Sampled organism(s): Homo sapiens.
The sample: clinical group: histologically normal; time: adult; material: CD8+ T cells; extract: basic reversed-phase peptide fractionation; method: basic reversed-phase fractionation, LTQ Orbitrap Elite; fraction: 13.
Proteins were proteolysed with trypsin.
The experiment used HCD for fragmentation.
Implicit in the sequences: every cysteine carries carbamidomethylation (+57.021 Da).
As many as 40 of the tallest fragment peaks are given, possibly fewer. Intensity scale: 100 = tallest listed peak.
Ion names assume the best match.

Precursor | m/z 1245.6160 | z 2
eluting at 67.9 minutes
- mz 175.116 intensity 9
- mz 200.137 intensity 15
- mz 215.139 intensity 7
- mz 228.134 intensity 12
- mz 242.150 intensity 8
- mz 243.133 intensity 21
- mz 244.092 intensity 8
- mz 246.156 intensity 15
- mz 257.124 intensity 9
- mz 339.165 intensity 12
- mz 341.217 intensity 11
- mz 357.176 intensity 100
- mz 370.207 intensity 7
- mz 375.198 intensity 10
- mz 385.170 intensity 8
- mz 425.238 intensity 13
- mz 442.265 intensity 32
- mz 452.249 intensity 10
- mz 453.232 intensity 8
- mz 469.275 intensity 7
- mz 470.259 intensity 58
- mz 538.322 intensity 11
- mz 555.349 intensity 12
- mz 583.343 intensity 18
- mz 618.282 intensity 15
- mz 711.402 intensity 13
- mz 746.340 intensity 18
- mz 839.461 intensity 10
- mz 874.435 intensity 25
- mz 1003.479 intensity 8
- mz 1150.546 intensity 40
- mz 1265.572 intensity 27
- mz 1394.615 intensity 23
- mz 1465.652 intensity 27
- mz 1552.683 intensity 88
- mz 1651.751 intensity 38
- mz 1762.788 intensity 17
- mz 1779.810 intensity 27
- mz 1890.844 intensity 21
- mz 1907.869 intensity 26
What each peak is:
- y1+ +R, 175.116
- y2+ +A, 246.156
- y3+ +E, 375.198
- y5+ +NE, 618.282
- y6+ +Q, 746.340
- y7+ +K, 874.435
- y8+ +E, 1003.479
- y9+ +F, 1150.546
- y10+ +D, 1265.572
- y11+ +E, 1394.615
- y12+ +A, 1465.652
- y13+ +S, 1552.683
- y14+ +V, 1651.751
- y15+ +Q, 1779.810
- y16+ +Q, 1907.869
- b2+ +LE, 243.133
- b3+ +N, 357.176
- b4+ +L, 470.259
- b5+ +L, 583.343
- b6+ +Q, 711.402
- b7+ +Q, 839.461
- y15-NH3+, 1762.788
- y16-NH3+, 1890.844
- b3-H2O+, 339.165
- b4-H2O+, 452.249
- b4-NH3+, 453.232
- a2+, 215.139
- a4+, 442.265
- a5+, 555.349
- int(NL-CO), 200.137
- int(NL), 228.134
- int(LQ), 242.150
- int(EN), 244.092
- int(QQ), 257.124
- int(NLL), 341.217
- int(LQQ), 370.207
- int(NLLQ), 469.275
Proposed peptide: LENLLQQVSAEDFEKQNEEAR
Estimated probability: 99%
Mods: none; Chemical formula: C105H168N30O40; Error: +5.6 ppm; Share of listed intensity explained: 96%; Cleavages seen: 18 of 20; Protein's organism: Homo sapiens; Precursor neutral mass: 2489.217 Da; Order not fixed by the main ion series: L1-E2, N17-E18